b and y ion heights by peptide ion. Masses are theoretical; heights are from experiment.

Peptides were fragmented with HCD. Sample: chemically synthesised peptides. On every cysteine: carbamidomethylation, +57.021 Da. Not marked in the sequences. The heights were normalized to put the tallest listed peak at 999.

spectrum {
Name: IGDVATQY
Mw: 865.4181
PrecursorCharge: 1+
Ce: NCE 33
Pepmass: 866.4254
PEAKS
<p m="171.113" h="110"/> b2+
<p m="182.081" h="30"/> y1+
<p m="286.140" h="999"/> b3+
<p m="310.140" h="230"/> y2+
<p m="385.208" h="210"/> b4+
<p m="456.245" h="190"/> b5+
<p m="482.225" h="40"/> y4+
<p m="557.293" h="80"/> b6+
<p m="685.352" h="50"/> b7+
}

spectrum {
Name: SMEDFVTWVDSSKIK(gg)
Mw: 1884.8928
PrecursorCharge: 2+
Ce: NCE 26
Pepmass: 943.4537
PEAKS
<p m="219.080" h="110"/> b2+
<p m="261.156" h="360"/> y1+
<p m="348.122" h="60"/> b3+
<p m="374.240" h="180"/> y2+
<p m="463.149" h="140"/> b4+
<p m="502.335" h="110"/> y3+
<p m="589.367" h="80"/> y4+
<p m="610.218" h="270"/> b5+
<p m="676.399" h="200"/> y5+
<p m="709.286" h="250"/> b6+
<p m="791.426" h="579"/> y6+
<p m="810.334" h="170"/> b7+
<p m="890.494" h="629"/> y7+
<p m="996.413" h="80"/> b8+
<p m="1076.573" h="579"/> y8+
<p m="1095.482" h="100"/> b9+
<p m="1177.621" h="999"/> y9+
<p m="1276.690" h="260"/> y10+
<p m="1423.758" h="80"/> y11+
<p m="1625.752" h="100"/> b14+
}

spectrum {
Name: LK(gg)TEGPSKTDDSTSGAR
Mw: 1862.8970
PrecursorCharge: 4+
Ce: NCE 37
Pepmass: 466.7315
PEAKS
<p m="175.119" h="250"/> y1+
<p m="195.608" h="60"/> y4++
<p m="246.156" h="80"/> y2+
<p m="303.178" h="539"/> y3+
<p m="356.229" h="110"/> b2+
<p m="390.210" h="999"/> y4+
<p m="391.203" h="140"/> b10+++
<p m="457.277" h="60"/> b3+
<p m="491.257" h="180"/> y5+
<p m="578.289" h="50"/> y6+
<p m="586.301" h="90"/> b10++
<p m="643.341" h="60"/> b5+
<p m="643.815" h="30"/> b11++
<p m="693.316" h="30"/> y7+
<p m="808.343" h="30"/> y8+
<p m="909.391" h="70"/> y9+
}

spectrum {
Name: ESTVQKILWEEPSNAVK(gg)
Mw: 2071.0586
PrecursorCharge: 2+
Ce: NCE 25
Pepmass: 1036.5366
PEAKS
<p m="261.156" h="999"/> y1+
<p m="318.130" h="50"/> b3+
<p m="360.224" h="470"/> y2+
<p m="417.198" h="80"/> b4+
<p m="431.261" h="220"/> y3+
<p m="545.257" h="80"/> b5+
<p m="545.304" h="50"/> y4+
<p m="632.336" h="40"/> y5+
<p m="672.346" h="20"/> b11++
<p m="673.352" h="90"/> b6+
<p m="729.389" h="959"/> y6+
<p m="786.436" h="430"/> b7+
<p m="821.410" h="30"/> b14++
<p m="828.441" h="30"/> y13++
<p m="856.928" h="240"/> b15++
<p m="858.432" h="400"/> y7+
<p m="877.975" h="40"/> y14++
<p m="899.520" h="609"/> b8+
<p m="906.462" h="40"/> b16++
<p m="928.499" h="60"/> y15++
<p m="987.474" h="310"/> y8+
<p m="1085.599" h="290"/> b9+
<p m="1173.553" h="539"/> y9+
<p m="1214.642" h="280"/> b10+
<p m="1286.638" h="260"/> y10+
<p m="1343.684" h="440"/> b11+
<p m="1399.722" h="120"/> y11+
<p m="1440.737" h="20"/> b12+
<p m="1527.817" h="100"/> y12+
<p m="1641.812" h="70"/> b14+
<p m="1655.875" h="40"/> y13+
<p m="1712.849" h="60"/> b15+
<p m="1811.917" h="130"/> b16+
}

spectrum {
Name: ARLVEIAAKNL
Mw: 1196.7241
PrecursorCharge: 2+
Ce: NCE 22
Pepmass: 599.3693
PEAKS
<p m="246.145" h="440"/> y2+
<p m="374.240" h="210"/> y3+
<p m="440.298" h="60"/> b4+
<p m="445.277" h="110"/> y4+
<p m="476.801" h="360"/> b9++
<p m="516.314" h="120"/> y5+
<p m="533.822" h="879"/> b10++
<p m="569.341" h="120"/> b5+
<p m="629.398" h="80"/> y6+
<p m="682.425" h="290"/> b6+
<p m="753.462" h="420"/> b7+
<p m="824.499" h="999"/> b8+
<p m="952.594" h="669"/> b9+
<p m="970.593" h="50"/> y9+
}

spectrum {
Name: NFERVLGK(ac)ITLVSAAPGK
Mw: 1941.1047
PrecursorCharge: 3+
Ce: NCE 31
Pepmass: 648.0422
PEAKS
<p m="147.113" h="90"/> y1+
<p m="204.134" h="30"/> y2+
<p m="262.119" h="70"/> b2+
<p m="301.187" h="999"/> y3+
<p m="372.224" h="200"/> y4+
<p m="443.261" h="90"/> y5+
<p m="493.775" h="330"/> b8++
<p m="530.293" h="490"/> y6+
<p m="550.317" h="70"/> b9++
<p m="600.840" h="340"/> b10++
<p m="629.362" h="639"/> y7+
<p m="646.331" h="90"/> b5+
<p m="657.382" h="30"/> b11++
<p m="742.446" h="320"/> y8+
<p m="759.415" h="290"/> b6+
<p m="816.436" h="160"/> b7+
<p m="841.004" h="190"/> y16++
<p m="843.493" h="549"/> y9+
<p m="898.507" h="30"/> b17++
<p m="956.578" h="130"/> y10+
<p m="986.542" h="729"/> b8+
<p m="1099.626" h="200"/> b9+
<p m="1183.704" h="30"/> y12+
<p m="1200.674" h="130"/> b10+
}

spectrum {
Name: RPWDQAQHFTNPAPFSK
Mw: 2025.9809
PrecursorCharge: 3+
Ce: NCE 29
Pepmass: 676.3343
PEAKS
<p m="147.113" h="220"/> y1+
<p m="234.145" h="420"/> y2+
<p m="254.161" h="50"/> b2+
<p m="342.167" h="30"/> b5++
<p m="377.685" h="50"/> b6++
<p m="381.213" h="120"/> y3+
<p m="440.240" h="20"/> b3+
<p m="441.714" h="60"/> b7++
<p m="478.266" h="909"/> y4+
<p m="504.761" h="30"/> y9++
<p m="510.244" h="719"/> b8++
<p m="549.303" h="60"/> y5+
<p m="555.267" h="320"/> b4+
<p m="573.291" h="230"/> y10++
<p m="583.778" h="410"/> b9++
<p m="634.302" h="300"/> b10++
<p m="646.356" h="500"/> y6+
<p m="683.326" h="250"/> b5+
<p m="691.323" h="999"/> b11++
<p m="736.868" h="80"/> y13++
<p m="739.850" h="290"/> b12++
<p m="754.363" h="220"/> b6+
<p m="760.399" h="190"/> y7+
<p m="775.368" h="799"/> b13++
<p m="794.381" h="60"/> y14++
<p m="823.895" h="30"/> b14++
<p m="861.446" h="470"/> y8+
<p m="882.422" h="809"/> b7+
<p m="887.421" h="40"/> y15++
<p m="897.429" h="130"/> b15++
<p m="935.947" h="50"/> y16++
<p m="940.945" h="50"/> b16++
<p m="1008.515" h="310"/> y9+
<p m="1019.481" h="150"/> b8+
<p m="1145.574" h="130"/> y10+
<p m="1166.549" h="40"/> b9+
<p m="1381.640" h="50"/> b11+
}